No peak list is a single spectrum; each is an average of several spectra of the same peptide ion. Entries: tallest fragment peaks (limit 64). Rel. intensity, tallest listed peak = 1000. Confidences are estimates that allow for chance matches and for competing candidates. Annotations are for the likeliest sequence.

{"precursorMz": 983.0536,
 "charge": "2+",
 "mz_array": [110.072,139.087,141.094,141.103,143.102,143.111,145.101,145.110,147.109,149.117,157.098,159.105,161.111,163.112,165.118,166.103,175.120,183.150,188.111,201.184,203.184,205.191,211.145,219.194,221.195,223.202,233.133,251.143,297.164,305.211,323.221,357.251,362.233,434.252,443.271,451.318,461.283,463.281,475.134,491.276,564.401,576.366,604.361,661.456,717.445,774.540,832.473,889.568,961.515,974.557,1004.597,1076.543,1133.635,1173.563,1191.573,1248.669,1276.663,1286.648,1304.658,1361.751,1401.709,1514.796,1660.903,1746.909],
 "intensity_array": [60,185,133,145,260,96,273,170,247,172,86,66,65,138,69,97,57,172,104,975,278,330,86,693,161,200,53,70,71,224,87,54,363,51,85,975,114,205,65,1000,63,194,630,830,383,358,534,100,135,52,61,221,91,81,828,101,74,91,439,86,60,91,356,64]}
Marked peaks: 451.318 = y1, 564.401 = y2, 661.456 = y3, 774.540 = y4, 889.568 = y5, 1004.597 = y6, 1133.635 = y7, 1248.669 = y8, 1361.751 = y9, 362.233 = b1, 491.276 = b2, 604.361 = b3, 717.445 = b4, 832.473 = b5, 961.515 = b6, 1076.543 = b7, 1191.573 = b8, 1304.658 = b9, 1401.709 = b10, 1514.796 = b11, 1173.563 = b8-H2O, 1286.648 = b9-H2O, 463.281 = a2, 576.366 = a3, 1276.663 = a9, 183.150 = int. LP-CO, 211.145 = int. LP, 475.134 = int. DEDD, 305.211 = whole tag
Best candidate: [iTRAQ8plex]-GEIIDEDDLPIK[iTRAQ8plex]
ID confidence: 0.99
Modified residues: an iTRAQ 8-plex tag on the N-terminus and an iTRAQ 8-plex tag on K12
Calculated mass: 1964.0927 Da
Bonds covered: 11 of 11
Organism: Escherichia coli

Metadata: The origin of the sample is Escherichia coli. Fragmentation | HCD.